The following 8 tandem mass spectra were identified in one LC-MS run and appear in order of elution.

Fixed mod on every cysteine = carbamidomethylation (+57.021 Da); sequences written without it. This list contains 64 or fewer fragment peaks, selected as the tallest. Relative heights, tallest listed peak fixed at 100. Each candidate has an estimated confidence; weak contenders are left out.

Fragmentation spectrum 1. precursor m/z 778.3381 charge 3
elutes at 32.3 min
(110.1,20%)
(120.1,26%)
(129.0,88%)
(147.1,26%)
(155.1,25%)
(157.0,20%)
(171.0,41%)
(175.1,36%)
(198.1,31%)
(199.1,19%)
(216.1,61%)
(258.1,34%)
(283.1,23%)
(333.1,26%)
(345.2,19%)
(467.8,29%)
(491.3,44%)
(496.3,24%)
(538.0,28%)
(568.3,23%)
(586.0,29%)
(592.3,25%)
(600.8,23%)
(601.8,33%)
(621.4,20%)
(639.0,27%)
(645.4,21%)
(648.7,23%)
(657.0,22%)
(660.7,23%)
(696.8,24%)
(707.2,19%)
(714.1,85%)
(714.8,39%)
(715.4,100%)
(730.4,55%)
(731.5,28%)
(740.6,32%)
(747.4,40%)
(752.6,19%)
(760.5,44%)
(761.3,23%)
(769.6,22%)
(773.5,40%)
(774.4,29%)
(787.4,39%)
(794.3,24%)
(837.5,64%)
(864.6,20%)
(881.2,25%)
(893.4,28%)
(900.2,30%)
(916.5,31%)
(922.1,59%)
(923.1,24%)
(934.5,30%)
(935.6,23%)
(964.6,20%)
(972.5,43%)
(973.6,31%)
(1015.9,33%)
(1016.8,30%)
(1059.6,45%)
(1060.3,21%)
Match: TNSSTGLEDRDEFSSSEGTGEK
Confidence: confident
Elemental formula: C92H145N27O44
Calculated monoisotopic mass: 2331.9939 Da
Error: -0.6 ppm
Bonds covered: 10 of 21
Protein's organism: Mus musculus
What each peak is: imm. F at 120.1, y1-H2O at 129.0, y1 at 147.1, b2-H2O at 198.1, b2 at 216.1, y3 at 333.1, y5 or b5 at 491.3, y7 at 707.2, y13^2 at 714.8, y8 at 794.3, y9 at 881.2, y16^2 at 893.4, y17^2 or b17^2 at 922.1, y18^2 at 972.5, y19^2 at 1015.9, y20^2 at 1059.6

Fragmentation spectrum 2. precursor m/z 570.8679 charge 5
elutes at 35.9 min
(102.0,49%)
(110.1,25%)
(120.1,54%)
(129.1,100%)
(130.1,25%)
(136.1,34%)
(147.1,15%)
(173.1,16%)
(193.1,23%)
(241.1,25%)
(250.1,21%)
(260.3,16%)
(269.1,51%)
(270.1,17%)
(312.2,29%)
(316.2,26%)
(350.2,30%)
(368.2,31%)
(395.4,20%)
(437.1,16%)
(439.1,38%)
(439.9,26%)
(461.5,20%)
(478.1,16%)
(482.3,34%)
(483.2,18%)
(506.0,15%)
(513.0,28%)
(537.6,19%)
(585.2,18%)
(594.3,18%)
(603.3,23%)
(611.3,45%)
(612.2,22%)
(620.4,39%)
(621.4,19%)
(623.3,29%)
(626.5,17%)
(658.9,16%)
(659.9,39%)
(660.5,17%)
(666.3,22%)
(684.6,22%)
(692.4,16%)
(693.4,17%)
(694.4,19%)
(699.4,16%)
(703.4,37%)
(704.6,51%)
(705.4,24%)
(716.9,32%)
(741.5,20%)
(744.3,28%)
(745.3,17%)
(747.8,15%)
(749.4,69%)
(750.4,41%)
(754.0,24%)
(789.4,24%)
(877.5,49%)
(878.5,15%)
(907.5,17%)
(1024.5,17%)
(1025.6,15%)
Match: HMVNEEDENQDRETVFKEYRPGK
Confidence: confident
Elemental formula: C120H184N36O43S
Calculated monoisotopic mass: 2849.3039 Da
Error: -0.3 ppm
Bonds covered: 10 of 22
Protein's organism: Mus musculus
What each peak is: imm. H at 110.1, imm. F at 120.1, y1-H2O at 129.1, imm. Y at 136.1, y1 at 147.1, b2 at 269.1, b3-H2O at 350.2, b3 at 368.2, b4 at 482.3, y8^2 at 513.0, b5-NH3 at 594.3, y5-NH3 at 603.3, b5 at 611.3, b5 M+1 at 612.2, y5 at 620.4, y5 M+1 at 621.4, y17^3 at 704.6, y6 at 749.4, y6 M+1 at 750.4, y7 at 877.5, y7 M+1 at 878.5, y8 at 1024.5

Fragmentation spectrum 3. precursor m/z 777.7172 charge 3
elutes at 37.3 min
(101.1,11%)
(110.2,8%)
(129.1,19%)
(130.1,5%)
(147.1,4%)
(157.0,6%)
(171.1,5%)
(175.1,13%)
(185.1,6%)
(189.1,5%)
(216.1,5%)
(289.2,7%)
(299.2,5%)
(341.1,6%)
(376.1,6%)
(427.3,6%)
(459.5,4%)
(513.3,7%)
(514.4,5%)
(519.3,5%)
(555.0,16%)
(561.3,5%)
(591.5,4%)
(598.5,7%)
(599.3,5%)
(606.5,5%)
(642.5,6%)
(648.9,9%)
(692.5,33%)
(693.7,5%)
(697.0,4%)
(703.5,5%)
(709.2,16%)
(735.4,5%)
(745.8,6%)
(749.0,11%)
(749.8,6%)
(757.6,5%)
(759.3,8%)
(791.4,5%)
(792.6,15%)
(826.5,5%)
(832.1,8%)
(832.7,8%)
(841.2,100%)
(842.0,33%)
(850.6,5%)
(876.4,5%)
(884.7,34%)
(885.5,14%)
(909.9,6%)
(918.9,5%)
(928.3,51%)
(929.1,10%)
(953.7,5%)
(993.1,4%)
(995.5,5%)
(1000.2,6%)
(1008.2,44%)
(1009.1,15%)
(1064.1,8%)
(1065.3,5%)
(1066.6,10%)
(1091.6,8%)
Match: TSQCSSPSLSTSPGSPTRPQIR
Confidence: confident
Elemental formula: C94H159N31O36S
Calculated monoisotopic mass: 2330.1285 Da
Error: +0.6 ppm
Bonds covered: 12 of 21
Protein's organism: Mus musculus
What each peak is: b2-H2O at 171.1, y1 at 175.1, b2 at 189.1, a3 at 289.2, b3-H2O at 299.2, y4 at 513.3, y10^2 or y16-H2O^3 at 555.0, y11^2 at 598.5, y12^2 at 648.9, y13^2 at 692.5, y20-H2O^3 at 709.2, y14^2 at 749.0, y15^2 at 792.6, y16^2 at 841.2, y17^2 at 884.7, y18^2 at 928.3, y19^2 at 1008.2, y10-NH3 at 1091.6

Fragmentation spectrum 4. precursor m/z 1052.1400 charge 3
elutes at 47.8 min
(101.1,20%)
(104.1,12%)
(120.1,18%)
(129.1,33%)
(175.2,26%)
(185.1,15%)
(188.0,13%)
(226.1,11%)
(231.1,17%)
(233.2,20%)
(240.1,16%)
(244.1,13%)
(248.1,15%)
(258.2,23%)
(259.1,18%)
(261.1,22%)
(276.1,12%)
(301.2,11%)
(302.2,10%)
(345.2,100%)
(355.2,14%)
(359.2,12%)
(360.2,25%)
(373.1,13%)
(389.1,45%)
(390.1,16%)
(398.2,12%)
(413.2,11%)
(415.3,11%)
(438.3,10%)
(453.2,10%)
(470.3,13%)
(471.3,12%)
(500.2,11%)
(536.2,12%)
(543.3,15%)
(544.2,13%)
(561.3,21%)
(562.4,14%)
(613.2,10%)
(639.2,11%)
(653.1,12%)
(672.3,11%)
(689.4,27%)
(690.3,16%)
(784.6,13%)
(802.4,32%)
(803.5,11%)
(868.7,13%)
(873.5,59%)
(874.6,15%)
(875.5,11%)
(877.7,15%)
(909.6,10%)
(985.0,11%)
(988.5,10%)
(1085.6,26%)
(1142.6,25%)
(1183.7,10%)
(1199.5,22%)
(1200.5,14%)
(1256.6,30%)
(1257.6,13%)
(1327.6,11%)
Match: MEQFTAQNEEEKTGGM[Oxidation]AGGGPDALQTDGLR
Confidence: confident
Elemental formula: C128H204N38O51S2
Calculated monoisotopic mass: 3153.3979 Da
Error: +0.1 ppm
Bonds covered: 16 of 29
Protein's organism: Mus musculus
What each peak is: imm. M at 104.1, imm. F at 120.1, y1 at 175.2, a2 at 233.2, b2 at 261.1, y3 at 345.2, b3 at 389.1, b3 M+1 at 390.1, b4 at 536.2, y5-H2O or y10^2 at 543.3, y5 at 561.3, y6-NH3 at 672.3, y6 at 689.4, y7 at 802.4, y7 M+1 at 803.5, y8 at 873.5, y8 M+1 at 874.6, y19^2 at 909.6, y9 at 988.5, y10 at 1085.6, y11 at 1142.6, y12 at 1199.5, y12 M+1 at 1200.5, y13 at 1256.6, y13 M+1 at 1257.6, y14 at 1327.6

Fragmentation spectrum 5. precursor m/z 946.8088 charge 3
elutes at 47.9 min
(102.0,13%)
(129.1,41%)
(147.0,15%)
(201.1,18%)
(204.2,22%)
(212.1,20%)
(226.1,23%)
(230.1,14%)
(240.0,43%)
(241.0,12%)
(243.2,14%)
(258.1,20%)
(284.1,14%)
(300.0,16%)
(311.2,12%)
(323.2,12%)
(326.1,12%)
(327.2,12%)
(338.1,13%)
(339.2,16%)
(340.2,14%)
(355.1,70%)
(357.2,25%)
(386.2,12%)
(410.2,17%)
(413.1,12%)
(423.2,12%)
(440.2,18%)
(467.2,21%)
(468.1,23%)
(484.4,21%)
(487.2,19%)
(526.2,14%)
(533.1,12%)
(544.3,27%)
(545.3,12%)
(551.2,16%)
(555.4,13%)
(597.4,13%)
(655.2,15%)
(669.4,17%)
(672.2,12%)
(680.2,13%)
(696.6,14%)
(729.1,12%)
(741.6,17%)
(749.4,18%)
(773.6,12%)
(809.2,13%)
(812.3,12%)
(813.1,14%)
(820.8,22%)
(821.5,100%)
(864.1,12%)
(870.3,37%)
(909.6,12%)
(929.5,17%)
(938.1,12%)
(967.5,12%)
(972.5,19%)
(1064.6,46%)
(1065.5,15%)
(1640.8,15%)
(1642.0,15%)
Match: EQDLEGATVVGVPGEEQKAQTQGPSVGK
Confidence: probable
Elemental formula: C119H196N34O46
Calculated monoisotopic mass: 2837.4043 Da
Error: +0.1 ppm
Bonds covered: 8 of 27
Protein's organism: Mus musculus
What each peak is: a1 at 102.0, y1-H2O at 129.1, y1 at 147.0, y2 at 204.2, a2 at 230.1, b2-H2O at 240.0, b2 at 258.1, b3-H2O at 355.1, b4-H2O at 468.1, y5 or y10^2 at 487.2, y6 at 544.3, y6 M+1 at 545.3, b6-NH3 at 655.2, b6 at 672.2, b15^2 at 741.6, y16^2 at 820.8, y17^2 or b17^2 at 870.3, y10 at 972.5, y16 at 1640.8

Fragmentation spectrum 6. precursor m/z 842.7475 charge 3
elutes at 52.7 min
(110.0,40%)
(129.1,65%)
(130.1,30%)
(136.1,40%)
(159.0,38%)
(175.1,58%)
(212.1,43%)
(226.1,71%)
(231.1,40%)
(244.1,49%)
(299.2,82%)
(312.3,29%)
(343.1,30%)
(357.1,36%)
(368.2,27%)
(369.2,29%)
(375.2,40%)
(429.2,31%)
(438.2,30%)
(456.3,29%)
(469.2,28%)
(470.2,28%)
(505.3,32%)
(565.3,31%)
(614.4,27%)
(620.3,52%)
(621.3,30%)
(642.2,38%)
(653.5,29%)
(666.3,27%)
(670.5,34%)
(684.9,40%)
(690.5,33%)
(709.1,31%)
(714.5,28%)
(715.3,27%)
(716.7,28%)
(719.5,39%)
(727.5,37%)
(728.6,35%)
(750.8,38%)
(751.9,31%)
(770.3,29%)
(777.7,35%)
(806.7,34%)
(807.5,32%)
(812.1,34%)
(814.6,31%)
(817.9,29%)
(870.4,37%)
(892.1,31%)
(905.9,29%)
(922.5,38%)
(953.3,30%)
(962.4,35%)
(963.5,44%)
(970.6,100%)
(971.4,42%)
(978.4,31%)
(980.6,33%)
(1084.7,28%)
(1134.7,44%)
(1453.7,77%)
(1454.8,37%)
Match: GSVMVLPNSSTPSADLEAQQTTHR
Confidence: probable
Elemental formula: C104H172N32O39S
Calculated monoisotopic mass: 2525.2180 Da
Error: +1.1 ppm
Bonds covered: 7 of 23
Protein's organism: Mus musculus
What each peak is: imm. H at 110.0, y1 at 175.1, b3-H2O at 226.1, b3 at 244.1, y2 at 312.3, b4-H2O at 357.1, b4 at 375.2, b5-H2O at 456.3, b13-H2O^2 at 620.3, y5 at 642.2, b7-H2O at 666.3, y13^2 at 727.5, y14^2 at 777.7, y23-H2O^3 at 817.9, y18^2 or y8 at 970.6, y13 at 1453.7, y13 M+1 at 1454.8

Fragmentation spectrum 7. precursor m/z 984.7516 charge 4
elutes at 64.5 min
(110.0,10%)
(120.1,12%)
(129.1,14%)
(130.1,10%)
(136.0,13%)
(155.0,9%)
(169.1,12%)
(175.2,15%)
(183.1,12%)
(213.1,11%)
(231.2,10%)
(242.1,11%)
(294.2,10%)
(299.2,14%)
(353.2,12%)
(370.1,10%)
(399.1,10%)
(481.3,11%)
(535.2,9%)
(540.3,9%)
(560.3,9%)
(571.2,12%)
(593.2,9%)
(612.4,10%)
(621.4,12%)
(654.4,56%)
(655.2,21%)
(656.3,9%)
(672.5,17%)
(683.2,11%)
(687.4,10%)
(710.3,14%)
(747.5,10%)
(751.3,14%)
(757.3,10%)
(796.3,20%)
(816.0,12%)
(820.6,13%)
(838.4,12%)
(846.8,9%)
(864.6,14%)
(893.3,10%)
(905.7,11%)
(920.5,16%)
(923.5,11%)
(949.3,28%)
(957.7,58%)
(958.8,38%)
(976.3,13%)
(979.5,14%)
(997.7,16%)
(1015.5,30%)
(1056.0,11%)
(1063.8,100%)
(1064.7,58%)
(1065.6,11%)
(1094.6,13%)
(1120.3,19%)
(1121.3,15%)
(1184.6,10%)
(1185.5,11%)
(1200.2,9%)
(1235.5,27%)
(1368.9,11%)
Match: LQQGLAANPSGYGPLTELPDWSFADGRPAPPMKGQLR
Confidence: confident
Elemental formula: C176H271N49O52S
Calculated monoisotopic mass: 3934.9788 Da
Error: -0.4 ppm
Bonds covered: 14 of 36
Protein's organism: Mus musculus
What each peak is: imm. F at 120.1, imm. Y at 136.0, y1 at 175.2, b2 at 242.1, b3-NH3 at 353.2, b3 at 370.1, b5 at 540.3, y12^2 or a7 at 654.4, y14^2 or y20^3 at 747.5, b8 at 796.3, y16^2 at 864.6, y17^2 at 957.7, y9-H2O at 979.5, y9 at 997.7, y28^3 or y18^2 at 1015.5, y19^2 at 1063.8, y10 at 1094.6, y20^2 at 1120.3, y21^2 at 1184.6, y22^2 at 1235.5, y25^2 at 1368.9

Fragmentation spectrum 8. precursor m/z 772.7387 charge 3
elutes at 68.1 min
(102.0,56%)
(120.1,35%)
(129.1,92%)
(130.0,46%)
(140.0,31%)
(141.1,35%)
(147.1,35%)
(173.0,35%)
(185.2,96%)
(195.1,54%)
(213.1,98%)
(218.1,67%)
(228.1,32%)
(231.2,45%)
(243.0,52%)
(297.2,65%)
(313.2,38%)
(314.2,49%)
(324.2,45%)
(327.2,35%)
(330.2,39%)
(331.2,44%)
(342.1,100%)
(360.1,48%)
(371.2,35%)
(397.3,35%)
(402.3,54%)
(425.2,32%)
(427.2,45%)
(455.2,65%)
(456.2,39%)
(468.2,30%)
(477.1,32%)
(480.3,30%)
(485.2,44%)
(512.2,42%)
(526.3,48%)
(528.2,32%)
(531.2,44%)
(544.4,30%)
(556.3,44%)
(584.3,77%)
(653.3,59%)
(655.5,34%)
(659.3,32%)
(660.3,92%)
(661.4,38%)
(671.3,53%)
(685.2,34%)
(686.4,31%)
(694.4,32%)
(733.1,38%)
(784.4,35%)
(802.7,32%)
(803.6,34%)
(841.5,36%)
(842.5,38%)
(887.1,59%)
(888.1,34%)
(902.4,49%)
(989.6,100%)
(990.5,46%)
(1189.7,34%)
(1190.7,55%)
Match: ETELAPAKGMVSLSEIEEALAK
Confidence: confident
Elemental formula: C100H170N24O36S
Calculated monoisotopic mass: 2315.1930 Da
Error: +0.5 ppm
Bonds covered: 12 of 21
Protein's organism: Mus musculus
What each peak is: a1 at 102.0, y1 at 147.1, y2 at 218.1, b2 at 231.2, y3-H2O at 313.2, y3 at 331.2, b3 at 360.1, y4 at 402.3, y5 at 531.2, y6 at 660.3, y6 M+1 at 661.4, y17^2 at 887.1, y8 at 902.4, y9 at 989.6, y9 M+1 at 990.5, y11 at 1189.7

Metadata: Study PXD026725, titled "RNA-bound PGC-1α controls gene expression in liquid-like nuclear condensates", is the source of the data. The biological source of the sample is Mus musculus. The study asks how the C-terminal domain of the transcriptional coactivator PGC-1α binds RNA and assembles protein complexes in muscle cells. Recombinant His-tagged PGC-1α CTD was used to pull down interacting proteins from C2C12 myotube nuclear extracts, with or without RNase treatment, against no-bait controls; TMT proteomics was also performed. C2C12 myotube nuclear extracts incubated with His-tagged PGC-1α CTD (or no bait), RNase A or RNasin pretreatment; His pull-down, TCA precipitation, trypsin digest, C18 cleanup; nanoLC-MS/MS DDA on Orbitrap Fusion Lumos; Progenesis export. The proteins were cleaved with trypsin. Fragments were measured at unit resolution, so match them within 0.5 m/z.